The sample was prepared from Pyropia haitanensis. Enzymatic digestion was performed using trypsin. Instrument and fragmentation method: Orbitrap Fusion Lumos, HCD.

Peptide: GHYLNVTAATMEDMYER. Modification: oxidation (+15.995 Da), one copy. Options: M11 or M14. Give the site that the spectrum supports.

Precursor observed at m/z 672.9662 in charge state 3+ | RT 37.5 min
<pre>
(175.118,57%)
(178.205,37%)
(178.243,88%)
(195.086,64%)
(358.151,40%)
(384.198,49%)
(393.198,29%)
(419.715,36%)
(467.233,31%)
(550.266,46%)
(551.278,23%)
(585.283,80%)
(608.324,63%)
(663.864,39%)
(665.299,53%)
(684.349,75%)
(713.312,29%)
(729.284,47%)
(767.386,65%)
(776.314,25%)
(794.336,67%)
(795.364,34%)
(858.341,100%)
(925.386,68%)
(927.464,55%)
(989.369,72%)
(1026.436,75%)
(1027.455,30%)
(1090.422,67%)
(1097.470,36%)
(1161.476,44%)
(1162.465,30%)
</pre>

On the basis of y5 at 729.284 and y6 at 858.341, the site that fits is M14, not M11. With the modification at M14, the peptide reads GHYLNVTAATMEDM[Oxidation]YER.

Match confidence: 99%
Peak assignments: 858.341 [y6] | 585.283 [b5] | 684.349 [b6] | 989.369 [y7] | 1090.422 [y8] | 794.336 [y6-CH4SO] | 767.386 [b7-H2O] | 195.086 [b2] | 175.118 [y1] | 927.464 [b9] | 384.198 [b7-H2O^2] | 729.284 [y5] | 550.266 [y4-CH4SO] | 1161.476 [y9] | 358.151 [b3] | 419.715 [b8-H2O^2] | 467.233 [y3] | 393.198 [b7^2]